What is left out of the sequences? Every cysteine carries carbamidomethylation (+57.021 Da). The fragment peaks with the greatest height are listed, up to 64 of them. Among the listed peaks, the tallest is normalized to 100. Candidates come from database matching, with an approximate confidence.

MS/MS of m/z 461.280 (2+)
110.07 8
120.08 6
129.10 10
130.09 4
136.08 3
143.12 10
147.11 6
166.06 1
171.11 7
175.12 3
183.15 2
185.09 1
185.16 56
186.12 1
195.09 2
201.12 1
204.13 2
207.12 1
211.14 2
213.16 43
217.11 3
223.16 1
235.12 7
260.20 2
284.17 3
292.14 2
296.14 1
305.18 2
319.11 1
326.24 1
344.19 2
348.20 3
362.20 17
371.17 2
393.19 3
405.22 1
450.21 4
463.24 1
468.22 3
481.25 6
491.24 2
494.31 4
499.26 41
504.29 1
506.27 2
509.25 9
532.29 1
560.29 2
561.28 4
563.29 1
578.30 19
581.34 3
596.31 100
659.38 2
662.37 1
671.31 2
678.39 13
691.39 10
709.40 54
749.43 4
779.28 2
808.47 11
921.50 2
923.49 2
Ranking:
#1 LVLPHGTGK 0.99
Molecular formula: C42H72N12O11; Calculated monoisotopic mass: 920.5444 Da; Matched intensity: 80%; Backbone bonds with an ion: 8 of 8; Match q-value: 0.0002; Measured neutral mass: 920.545 Da; Termini: one end was not made by the enzyme
Ion assignments: imm(H) at 110.07; y1-H2O at 129.10; y1-NH3 at 130.09; y1 at 147.11; int(LP-CO) at 183.15; a2 at 185.16; y2-H2O at 186.12; int(HG) at 195.09; y2 at 204.13; int(PH-CO) at 207.12; int(LP) at 211.14; b2 at 213.16; int(PH) at 235.12; int(PHG) at 292.14; int(HGT) at 296.14; y3 at 305.18; b3 at 326.24; y4-H2O at 344.19; int(LPH) at 348.20; y4 at 362.20; int(PHGT) at 393.19; int(LPHG) at 405.22; int(PHGTG) at 450.21; y5-H2O at 481.25; y5 at 499.26; y6-H2O at 578.30; y6 at 596.31; y7-H2O at 691.39; y7 at 709.40; y8 at 808.47

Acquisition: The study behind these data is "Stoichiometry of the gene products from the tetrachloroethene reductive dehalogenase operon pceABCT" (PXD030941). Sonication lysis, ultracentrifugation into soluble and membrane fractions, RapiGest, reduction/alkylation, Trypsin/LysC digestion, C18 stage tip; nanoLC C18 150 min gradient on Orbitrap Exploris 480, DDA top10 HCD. Proteolysis was carried out with trypsin. MS instrument: Orbitrap Exploris 480.